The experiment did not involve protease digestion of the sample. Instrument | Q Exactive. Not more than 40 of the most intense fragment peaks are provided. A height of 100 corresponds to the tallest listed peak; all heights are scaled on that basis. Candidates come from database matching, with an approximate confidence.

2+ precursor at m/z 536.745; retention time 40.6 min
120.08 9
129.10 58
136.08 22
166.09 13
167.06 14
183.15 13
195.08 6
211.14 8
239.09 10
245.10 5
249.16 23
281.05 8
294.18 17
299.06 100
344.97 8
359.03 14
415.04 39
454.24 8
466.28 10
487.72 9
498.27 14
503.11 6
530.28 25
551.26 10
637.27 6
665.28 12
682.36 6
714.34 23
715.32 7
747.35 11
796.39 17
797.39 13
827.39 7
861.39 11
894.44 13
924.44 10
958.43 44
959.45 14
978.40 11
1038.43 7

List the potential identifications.
NPM[Oxidation]SEGFKF, 99%

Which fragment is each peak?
{"166.09": "y1", "294.18": "y2", "498.27": "y4", "714.34": "y6", "861.39": "y7", "958.43": "y8", "797.39": "y7-CH4SO", "195.08": "b2-NH3"}

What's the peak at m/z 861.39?
The ion y7 accounts for m/z 861.39: the last 7 residues (MSEGFKF), charge 1+.

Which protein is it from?
Nuclear pore complex protein Nup153 (NUP153, P49790), residues 944 to 952.

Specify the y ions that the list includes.
y1, y2, y4, y6, y7 and y8.